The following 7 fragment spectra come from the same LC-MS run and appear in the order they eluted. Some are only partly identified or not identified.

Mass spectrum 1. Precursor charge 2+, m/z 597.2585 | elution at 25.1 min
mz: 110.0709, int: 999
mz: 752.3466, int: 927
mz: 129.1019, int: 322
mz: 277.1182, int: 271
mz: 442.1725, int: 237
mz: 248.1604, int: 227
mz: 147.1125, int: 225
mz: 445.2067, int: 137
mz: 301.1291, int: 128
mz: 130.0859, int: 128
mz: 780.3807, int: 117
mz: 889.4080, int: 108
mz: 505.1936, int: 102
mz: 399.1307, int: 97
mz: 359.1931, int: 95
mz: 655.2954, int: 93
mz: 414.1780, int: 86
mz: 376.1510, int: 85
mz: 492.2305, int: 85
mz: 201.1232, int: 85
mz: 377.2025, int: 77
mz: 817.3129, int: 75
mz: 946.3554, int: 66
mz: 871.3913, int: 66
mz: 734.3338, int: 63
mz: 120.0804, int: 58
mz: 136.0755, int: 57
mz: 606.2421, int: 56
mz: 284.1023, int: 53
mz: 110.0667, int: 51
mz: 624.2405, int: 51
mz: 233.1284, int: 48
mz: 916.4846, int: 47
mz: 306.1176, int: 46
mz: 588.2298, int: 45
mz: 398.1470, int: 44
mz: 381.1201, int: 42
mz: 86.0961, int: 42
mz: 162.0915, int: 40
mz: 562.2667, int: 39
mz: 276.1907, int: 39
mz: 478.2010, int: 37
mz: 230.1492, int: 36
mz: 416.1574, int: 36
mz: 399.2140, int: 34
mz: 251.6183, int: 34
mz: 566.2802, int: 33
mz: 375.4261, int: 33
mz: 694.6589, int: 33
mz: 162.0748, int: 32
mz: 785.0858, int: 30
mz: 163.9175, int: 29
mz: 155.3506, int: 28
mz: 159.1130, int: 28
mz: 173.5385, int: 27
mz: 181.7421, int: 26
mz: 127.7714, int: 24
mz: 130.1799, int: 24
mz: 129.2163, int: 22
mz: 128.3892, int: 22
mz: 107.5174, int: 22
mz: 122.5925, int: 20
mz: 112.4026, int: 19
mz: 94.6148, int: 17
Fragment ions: 147.1125: y1 +K, 248.1604: y2 +T, 377.2025: y3 +E, 492.2305: y4 +D, 655.2954: y5 +Y, 752.3466: y6 +P, 889.4080: y7 +H, 445.2067: y7++, 442.1725: b3 +[Delta:H(2)C(2)]-DYH, 817.3129: b6 +PYD, 946.3554: b7 +E, 129.1019: y1-H2O, 130.0859: y1-NH3, 230.1492: y2-H2O, 359.1931: y3-H2O, 734.3338: y6-H2O, 871.3913: y7-H2O, 277.1182: a2, 414.1780: a3, 301.1291: YH internal, 376.1510: PYD internal, 505.1936: PYDE internal, 606.2421: PYDET internal, 110.0709: Imm-H, 136.0755: Imm-Y
Assignment: [Delta:H(2)C(2)]-DYHPYDETK
Reliability: highly likely
Also possible: none
Modified residues: an acetaldehyde adduct on the N-terminus
Mass error: -1.0 ppm
From protein: Uncharacterized protein (CUB97_08005, A0A2D3M5J7)
Taxon: Prevotella intermedia
Precursor neutral mass: 1192.502 Da

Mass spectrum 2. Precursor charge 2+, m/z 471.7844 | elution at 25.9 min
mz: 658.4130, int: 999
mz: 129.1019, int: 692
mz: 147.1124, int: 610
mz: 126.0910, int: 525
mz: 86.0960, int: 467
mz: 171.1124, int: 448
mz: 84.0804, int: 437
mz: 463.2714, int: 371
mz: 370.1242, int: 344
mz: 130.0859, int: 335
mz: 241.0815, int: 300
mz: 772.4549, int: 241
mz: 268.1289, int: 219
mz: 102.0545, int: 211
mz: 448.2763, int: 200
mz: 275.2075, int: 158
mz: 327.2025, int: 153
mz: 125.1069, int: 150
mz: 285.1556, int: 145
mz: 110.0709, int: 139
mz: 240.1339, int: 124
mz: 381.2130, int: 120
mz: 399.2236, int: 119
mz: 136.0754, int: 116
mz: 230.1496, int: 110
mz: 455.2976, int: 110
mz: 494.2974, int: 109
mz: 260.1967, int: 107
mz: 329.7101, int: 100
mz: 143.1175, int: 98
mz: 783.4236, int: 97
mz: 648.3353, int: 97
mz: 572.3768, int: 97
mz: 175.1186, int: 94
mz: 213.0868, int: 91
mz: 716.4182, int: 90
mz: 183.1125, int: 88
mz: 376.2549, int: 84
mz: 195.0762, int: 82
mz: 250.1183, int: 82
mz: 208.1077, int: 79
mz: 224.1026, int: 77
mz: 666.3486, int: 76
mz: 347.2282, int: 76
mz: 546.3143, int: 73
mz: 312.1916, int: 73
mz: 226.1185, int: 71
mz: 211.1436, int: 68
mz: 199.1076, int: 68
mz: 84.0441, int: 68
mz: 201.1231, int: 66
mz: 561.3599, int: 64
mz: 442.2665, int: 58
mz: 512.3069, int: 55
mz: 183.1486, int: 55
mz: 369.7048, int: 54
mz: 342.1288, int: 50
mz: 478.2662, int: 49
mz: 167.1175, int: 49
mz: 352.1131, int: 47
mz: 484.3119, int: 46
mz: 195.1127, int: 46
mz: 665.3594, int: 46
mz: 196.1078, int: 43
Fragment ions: 147.1124: y1 +K, 260.1967: y2 +I, 347.2282: y3 +S, 448.2763: y4 +T, 561.3599: y5 +I, 658.4130: y6 +P, 329.7101: y6++, 772.4549: y7 +N, 171.1124: b1 +[Acetyl]-K, 285.1556: b2 +N, 129.1019: y1-H2O, 130.0859: y1-NH3, 268.1289: b2-NH3, 478.2662: b4-NH3, 665.3594: b6-H2O, 666.3486: b6-NH3, 143.1175: a1, 463.2714: precursor-NH3++, 183.1125: SI-H2O internal, 183.1486: PI-CO internal, 201.1231: SI internal, 211.1436: PI internal, 312.1916: PIT internal, 399.2236: PITS internal, 512.3069: PITSI internal, 84.0804: Imm-K-NH3, 86.0960: Imm-L/I
Assignment: [Acetyl]-KNPITSIK
Reliability: highly likely
Also possible: none
Modified residues: acetylation on the N-terminus
Mass error: -0.4 ppm
Precursor neutral mass: 941.554 Da

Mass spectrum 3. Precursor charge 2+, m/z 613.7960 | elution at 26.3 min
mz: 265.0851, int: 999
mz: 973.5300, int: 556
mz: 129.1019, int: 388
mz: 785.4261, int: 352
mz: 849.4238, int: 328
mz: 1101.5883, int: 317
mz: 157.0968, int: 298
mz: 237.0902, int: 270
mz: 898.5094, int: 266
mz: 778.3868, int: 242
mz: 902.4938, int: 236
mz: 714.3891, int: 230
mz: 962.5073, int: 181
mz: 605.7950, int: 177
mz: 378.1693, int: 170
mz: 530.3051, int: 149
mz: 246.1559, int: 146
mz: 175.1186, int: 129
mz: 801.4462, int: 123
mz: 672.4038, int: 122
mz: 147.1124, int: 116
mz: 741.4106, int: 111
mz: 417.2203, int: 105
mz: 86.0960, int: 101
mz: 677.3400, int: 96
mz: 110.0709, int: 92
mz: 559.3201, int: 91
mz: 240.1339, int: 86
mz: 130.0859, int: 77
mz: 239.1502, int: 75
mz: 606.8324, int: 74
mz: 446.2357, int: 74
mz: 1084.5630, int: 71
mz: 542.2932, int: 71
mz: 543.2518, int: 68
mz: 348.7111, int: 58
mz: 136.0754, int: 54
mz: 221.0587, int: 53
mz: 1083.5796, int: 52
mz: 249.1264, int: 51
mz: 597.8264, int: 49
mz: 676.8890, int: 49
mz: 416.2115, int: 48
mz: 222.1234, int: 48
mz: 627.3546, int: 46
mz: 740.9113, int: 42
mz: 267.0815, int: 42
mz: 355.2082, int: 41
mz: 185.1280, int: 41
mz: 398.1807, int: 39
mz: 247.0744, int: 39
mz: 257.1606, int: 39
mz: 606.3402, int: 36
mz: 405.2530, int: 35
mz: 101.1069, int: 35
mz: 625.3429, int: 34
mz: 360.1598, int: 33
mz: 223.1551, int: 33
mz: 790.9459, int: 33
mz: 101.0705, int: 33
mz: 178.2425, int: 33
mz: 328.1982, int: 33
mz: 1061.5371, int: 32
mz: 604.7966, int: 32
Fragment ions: 175.1186: y1 +R, 417.2203: y3 +NQ, 530.3051: y4 +L, 677.3400: y5 +M[Oxidation], 778.3868: y6 +T, 849.4238: y7 +A, 962.5073: y8 +I, 265.0851: b2 +TM[Dioxidation], 378.1693: b3 +I, 714.3891: y6-CH4SO, 785.4261: y7-CH4SO, 416.2115: y7-H2O++, 898.5094: y8-CH4SO, 1061.5371: y9-CH4SO, 247.0744: b2-H2O, 360.1598: b3-H2O, 237.0902: a2, 604.7966: precursor-H2O++, 86.0960: Imm-L/I, 101.0705: Imm-Q
Assignment: TM[Dioxidation]IATM[Oxidation]LNQR
Reliability: highly likely
Also possible: none
Modified residues: dioxidation on M2 and oxidation on M6
Mass error: -1.7 ppm
Precursor neutral mass: 1225.577 Da

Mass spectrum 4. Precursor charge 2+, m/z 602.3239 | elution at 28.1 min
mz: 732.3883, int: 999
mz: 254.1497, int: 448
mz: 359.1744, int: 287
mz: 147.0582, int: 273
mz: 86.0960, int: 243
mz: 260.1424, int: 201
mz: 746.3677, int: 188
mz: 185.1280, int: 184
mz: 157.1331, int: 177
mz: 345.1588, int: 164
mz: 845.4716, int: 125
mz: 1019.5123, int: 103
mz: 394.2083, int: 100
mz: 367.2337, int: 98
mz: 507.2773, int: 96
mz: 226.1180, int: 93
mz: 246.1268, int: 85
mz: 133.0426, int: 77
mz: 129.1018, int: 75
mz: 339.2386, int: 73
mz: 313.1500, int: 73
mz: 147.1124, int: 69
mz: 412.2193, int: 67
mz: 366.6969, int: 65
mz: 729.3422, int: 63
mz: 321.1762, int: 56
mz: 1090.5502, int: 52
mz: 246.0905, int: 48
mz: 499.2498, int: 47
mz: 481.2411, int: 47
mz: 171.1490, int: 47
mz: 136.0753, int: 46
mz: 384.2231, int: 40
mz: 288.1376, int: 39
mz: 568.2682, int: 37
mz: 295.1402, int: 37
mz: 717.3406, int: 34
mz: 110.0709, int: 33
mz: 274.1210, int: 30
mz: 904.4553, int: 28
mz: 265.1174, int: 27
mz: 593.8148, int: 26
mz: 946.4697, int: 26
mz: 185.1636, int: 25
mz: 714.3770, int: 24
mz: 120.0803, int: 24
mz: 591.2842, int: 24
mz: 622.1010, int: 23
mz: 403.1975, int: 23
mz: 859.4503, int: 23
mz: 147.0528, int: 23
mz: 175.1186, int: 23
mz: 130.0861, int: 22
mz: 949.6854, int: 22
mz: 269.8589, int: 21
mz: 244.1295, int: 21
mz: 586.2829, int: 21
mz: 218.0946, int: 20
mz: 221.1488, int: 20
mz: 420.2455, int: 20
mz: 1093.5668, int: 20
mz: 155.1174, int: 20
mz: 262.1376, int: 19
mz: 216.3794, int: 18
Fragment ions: 147.1124: y1 +K, 321.1762: y3 +SS, 420.2455: y4 +V, 507.2773: y5 +S, 732.3883: y7 +PQ, 366.6969: y7++, 845.4716: y8 +I, 1019.5123: y9 +C[Propionamide], 1090.5502: y10 +A, 185.1280: b2 +IA, 359.1744: b3 +C[Propionamide], 129.1018: y1-H2O, 130.0861: y1-NH3, 714.3770: y7-H2O, 157.1331: a2, 593.8148: precursor-NH3++, 218.0946: AC[Propionamide]-CO internal, 226.1180: PQ internal, 246.0905: AC[Propionamide] internal, 260.1424: C[Propionamide]I-CO internal, 288.1376: C[Propionamide]I internal, 295.1402: PQS-H2O internal, 313.1500: PQS internal, 412.2193: PQSV internal, 499.2498: PQSVS internal, 586.2829: PQSVSS internal, 86.0960: Imm-L/I
Assignment: IAC[Propionamide]IPQSVSSK
Reliability: highly likely
Also possible: none
Modified residues: propionamide on C3
Mass error: +0.3 ppm
Precursor neutral mass: 1202.633 Da

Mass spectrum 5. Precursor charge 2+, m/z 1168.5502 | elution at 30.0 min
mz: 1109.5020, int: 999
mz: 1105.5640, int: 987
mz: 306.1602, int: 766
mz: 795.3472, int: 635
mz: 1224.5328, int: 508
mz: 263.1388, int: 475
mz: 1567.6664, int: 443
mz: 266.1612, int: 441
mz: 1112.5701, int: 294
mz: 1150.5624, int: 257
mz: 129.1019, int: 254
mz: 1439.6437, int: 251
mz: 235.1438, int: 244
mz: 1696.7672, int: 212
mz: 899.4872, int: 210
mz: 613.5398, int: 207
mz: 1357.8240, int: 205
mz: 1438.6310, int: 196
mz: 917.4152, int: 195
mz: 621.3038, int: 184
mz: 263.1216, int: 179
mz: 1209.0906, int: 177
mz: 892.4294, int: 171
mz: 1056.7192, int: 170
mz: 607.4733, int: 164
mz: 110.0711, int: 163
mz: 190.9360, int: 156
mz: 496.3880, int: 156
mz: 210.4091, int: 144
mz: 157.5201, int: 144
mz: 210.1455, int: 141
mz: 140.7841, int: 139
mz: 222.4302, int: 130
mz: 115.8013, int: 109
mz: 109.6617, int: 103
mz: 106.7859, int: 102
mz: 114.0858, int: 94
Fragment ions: 306.1602: y2 +MR, 795.3472: y6, 1109.5020: y10, 1224.5328: y11 +N[Deamidated], 1438.6310: y13 +VD, 1567.6664: y14 +E, 263.1388: b2 +YV, 1112.5701: b9, 892.4294: b16-H2O++, 235.1438: a2, 266.1612: HK internal, 110.0711: Imm-H, 1439.6437: y13 M+1
Assignment: YVLQHKEVDN[Deamidated]GASVPYNDMR
Reliability: highly likely
Also possible: none
Modified residues: deamidation on N10
Mass error: -1.9 ppm
Precursor neutral mass: 2335.086 Da

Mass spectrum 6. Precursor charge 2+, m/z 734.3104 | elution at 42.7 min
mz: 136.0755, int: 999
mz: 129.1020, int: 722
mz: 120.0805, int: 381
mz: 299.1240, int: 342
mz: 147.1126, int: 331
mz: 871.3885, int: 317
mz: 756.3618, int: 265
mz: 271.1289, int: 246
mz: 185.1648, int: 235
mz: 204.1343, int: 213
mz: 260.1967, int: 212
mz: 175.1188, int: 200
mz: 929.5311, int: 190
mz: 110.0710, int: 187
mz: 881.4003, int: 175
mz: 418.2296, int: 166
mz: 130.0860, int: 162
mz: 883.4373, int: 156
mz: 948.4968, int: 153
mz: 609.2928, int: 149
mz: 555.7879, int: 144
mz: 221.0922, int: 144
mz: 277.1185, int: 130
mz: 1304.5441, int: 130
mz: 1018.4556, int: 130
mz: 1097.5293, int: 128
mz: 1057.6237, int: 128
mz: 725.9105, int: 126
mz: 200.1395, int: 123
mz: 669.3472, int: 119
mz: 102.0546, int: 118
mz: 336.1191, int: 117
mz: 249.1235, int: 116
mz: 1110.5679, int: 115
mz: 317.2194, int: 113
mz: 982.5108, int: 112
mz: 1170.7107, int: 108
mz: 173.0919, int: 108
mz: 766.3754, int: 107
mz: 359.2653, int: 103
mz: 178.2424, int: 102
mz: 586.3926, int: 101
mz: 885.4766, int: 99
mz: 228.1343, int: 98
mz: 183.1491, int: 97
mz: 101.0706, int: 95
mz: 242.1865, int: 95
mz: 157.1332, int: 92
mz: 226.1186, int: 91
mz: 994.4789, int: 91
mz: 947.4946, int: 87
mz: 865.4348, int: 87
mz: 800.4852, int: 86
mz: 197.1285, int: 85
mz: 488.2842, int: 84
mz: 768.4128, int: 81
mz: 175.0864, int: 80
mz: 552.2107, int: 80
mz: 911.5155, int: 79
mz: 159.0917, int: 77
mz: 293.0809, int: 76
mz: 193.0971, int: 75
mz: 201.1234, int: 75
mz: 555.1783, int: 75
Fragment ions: 147.1126: y1 +K, 204.1343: y2 +G, 317.2194: y3 +L, 609.2928: y5 +M[Dioxidation]E, 756.3618: y6 +F, 871.3885: y7 +D, 1018.4556: y8 +F, 1304.5441: y11 +GDN, 221.0922: b2 +YG, 336.1191: b3 +D, 129.1020: y1-H2O, 130.0860: y1-NH3, 193.0971: a2, 555.1783: DFM[Dioxidation]E internal, 102.0546: Imm-E, 120.0805: Imm-F, 136.0755: Imm-Y
Assignment: YGDNFDFM[Dioxidation]ELGK
Reliability: highly likely
Also possible: none
Modified residues: dioxidation on M8
Mass error: +2.6 ppm
Precursor neutral mass: 1466.606 Da

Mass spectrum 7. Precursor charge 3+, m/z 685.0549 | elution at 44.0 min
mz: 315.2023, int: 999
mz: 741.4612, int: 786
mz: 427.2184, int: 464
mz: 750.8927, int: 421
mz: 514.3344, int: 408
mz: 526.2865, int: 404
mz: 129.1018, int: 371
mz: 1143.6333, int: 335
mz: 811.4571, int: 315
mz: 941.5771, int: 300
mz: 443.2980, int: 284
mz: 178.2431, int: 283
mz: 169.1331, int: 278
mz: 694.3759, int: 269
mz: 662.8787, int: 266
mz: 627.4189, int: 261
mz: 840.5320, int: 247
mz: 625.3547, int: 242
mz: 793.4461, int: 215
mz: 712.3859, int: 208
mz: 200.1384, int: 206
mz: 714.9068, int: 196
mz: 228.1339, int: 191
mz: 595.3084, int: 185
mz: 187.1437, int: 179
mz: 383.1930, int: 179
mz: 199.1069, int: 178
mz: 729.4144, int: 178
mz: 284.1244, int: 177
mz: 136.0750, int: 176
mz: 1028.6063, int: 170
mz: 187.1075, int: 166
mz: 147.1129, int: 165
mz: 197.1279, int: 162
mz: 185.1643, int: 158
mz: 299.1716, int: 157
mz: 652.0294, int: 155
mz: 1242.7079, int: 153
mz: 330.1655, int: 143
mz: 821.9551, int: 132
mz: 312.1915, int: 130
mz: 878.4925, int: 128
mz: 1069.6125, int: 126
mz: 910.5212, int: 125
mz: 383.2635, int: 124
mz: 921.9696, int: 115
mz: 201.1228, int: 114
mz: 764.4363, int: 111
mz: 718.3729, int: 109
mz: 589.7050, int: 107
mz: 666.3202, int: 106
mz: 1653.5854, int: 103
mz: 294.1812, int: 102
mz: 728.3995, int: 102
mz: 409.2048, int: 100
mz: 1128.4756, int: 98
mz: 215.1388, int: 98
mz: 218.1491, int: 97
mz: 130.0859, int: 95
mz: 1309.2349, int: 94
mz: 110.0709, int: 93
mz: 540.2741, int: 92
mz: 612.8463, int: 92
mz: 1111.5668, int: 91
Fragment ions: 147.1129: y1 +K, 218.1491: y2 +A, 315.2023: y3 +P, 443.2980: y4 +K, 514.3344: y5 +A, 627.4189: y6 +L, 741.4612: y7 +N, 840.5320: y8 +V, 941.5771: y9 +T, 1028.6063: y10 +S, 1143.6333: y11 +D, 1242.7079: y12 +V, 714.9068: y14++ +SV, 764.4363: y15++ +V, 821.9551: y16++ +D, 878.4925: y17++ +L, 652.0294: y19+++ +PT, 197.1279: b2 +VP, 526.2865: b5 +TLD, 625.3547: b6 +V, 712.3859: b7 +S, 811.4571: b8 +V, 910.5212: b9 +V, 129.1018: y1-H2O, 130.0859: y1-NH3, 200.1384: y2-H2O, 201.1228: y2-NH3, 612.8463: y12-H2O++, 662.8787: y13-NH3++, 694.3759: b7-H2O, 793.4461: b8-H2O, 169.1331: a2, 187.1075: VS internal, 187.1437: TL-CO internal, 199.1069: PT internal, 215.1388: TL internal, 228.1339: NL internal, 294.1812: PTL-H2O internal, 299.1716: NLA internal, 312.1915: PTL internal, 330.1655: TLD internal, 427.2184: PTLD internal
Assignment: VPTLDVSVVDSTVNLAKPAK
Reliability: more likely than not
Also possible: none
Precursor neutral mass: 2052.143 Da

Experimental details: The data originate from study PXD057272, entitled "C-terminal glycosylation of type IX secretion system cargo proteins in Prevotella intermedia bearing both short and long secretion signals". Organism: Prevotella intermedia ATCC 25611 = DSM 20706. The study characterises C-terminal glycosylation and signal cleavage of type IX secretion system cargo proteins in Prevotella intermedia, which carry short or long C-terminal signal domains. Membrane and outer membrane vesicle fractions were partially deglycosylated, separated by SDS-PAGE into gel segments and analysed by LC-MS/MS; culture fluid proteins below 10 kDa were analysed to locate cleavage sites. Recorded for this sample: strain: ATCC 25611; medium: brain-heart infusion and tryptic soy broth with hemin, vitamin K and cysteine; time: 24 h growth. Cleavage enzyme: trypsin. Instrument of acquisition: Orbitrap Fusion Lumos.